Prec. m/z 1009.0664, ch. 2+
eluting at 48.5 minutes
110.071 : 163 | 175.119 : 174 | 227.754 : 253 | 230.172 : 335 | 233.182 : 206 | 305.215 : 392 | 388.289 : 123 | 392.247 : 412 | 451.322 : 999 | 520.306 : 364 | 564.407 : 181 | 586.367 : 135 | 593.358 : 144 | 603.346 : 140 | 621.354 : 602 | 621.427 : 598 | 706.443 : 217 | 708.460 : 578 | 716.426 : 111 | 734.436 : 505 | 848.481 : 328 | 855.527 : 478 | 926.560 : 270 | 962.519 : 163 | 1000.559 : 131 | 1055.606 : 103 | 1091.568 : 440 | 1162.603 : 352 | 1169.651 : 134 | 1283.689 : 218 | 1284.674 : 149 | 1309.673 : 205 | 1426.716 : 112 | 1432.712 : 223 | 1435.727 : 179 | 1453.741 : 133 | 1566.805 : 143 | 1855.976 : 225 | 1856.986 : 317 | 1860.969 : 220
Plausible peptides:
* [TMTpro]-SQTINNEAFSGIK[TMTpro] (almost certain, 99%)
Calculated monoisotopic mass: 2016.1137 Da
Precursor error: +2.3 ppm
Bonds covered: 12 of 12
Protein: Tudor domain-containing protein 3 (TDRD3, Q9H7E2)
Residues: 458-470
Order taken from the database: none
Fragment annotation:
110.071 : 163 n/a | 175.119 : 174 n/a | 227.754 : 253 n/a | 230.172 : 335 n/a | 233.182 : 206 n/a | 305.215 : 392 whole tag | 388.289 : 123 n/a | 392.247 : 412 b1 | 451.322 : 999 y1 | 520.306 : 364 b2 | 564.407 : 181 y2 | 586.367 : 135 n/a | 593.358 : 144 a3 | 603.346 : 140 b3-H2O | 621.354 : 602 b3 | 621.427 : 598 y3 | 706.443 : 217 a4 | 708.460 : 578 y4 | 716.426 : 111 b4-H2O | 734.436 : 505 b4 | 848.481 : 328 b5 | 855.527 : 478 y5 | 926.560 : 270 y6 | 962.519 : 163 b6 | 1000.559 : 131 precursor-NH3^2+ | 1055.606 : 103 y7 | 1091.568 : 440 b7 | 1162.603 : 352 b8 | 1169.651 : 134 y8 | 1283.689 : 218 y9 | 1284.674 : 149 n/a | 1309.673 : 205 b9 | 1426.716 : 112 n/a | 1432.712 : 223 n/a | 1435.727 : 179 b11-H2O | 1453.741 : 133 n/a | 1566.805 : 143 b12 | 1855.976 : 225 n/a | 1856.986 : 317 n/a | 1860.969 : 220 n/a

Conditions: Origin (species): Homo sapiens. The sample: material: cells. The digestion used trypsin. The fragments were produced by HCD.